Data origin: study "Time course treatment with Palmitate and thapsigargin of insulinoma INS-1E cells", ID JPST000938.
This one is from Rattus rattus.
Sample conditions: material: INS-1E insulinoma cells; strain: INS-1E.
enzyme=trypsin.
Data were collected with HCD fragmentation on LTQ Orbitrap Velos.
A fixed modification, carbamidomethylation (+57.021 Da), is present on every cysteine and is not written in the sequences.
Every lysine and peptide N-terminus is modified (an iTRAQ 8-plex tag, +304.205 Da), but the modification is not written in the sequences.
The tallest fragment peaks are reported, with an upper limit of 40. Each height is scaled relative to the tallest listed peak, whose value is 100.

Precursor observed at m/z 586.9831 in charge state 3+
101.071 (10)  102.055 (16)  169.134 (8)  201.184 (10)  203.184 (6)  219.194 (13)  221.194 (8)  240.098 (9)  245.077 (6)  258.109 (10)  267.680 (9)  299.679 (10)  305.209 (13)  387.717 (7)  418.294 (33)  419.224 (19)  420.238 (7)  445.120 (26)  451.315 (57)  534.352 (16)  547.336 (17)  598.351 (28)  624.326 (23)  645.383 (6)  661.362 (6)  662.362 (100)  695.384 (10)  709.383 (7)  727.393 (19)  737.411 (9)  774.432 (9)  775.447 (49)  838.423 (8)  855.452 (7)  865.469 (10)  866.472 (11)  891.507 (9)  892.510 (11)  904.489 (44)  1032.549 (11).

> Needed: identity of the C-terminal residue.
Lysine, written K.

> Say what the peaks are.
  451.315 y1
  598.351 y2
  299.679 y2^2
  727.393 y3
  855.452 y4
  418.294 b1
  547.336 b2
  662.362 b3
  775.447 b4
  904.489 b5
  1032.549 b6
  534.352 y2-CH4SO
  267.680 y2-CH4SO^2
  709.383 y3-H2O
  838.423 y4-NH3
  419.224 y4-H2O^2
  240.098 int(EQ-H2O)
  245.077 int(ED)
  258.109 int(EQ)
  101.071 imm. Q
  102.055 imm. E
  305.209 tag ion

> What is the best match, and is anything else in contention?
IEDLEQEM(+15.99)K
Match probability: 99%

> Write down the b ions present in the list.
b1, b2, b3, b4, b5 and b6.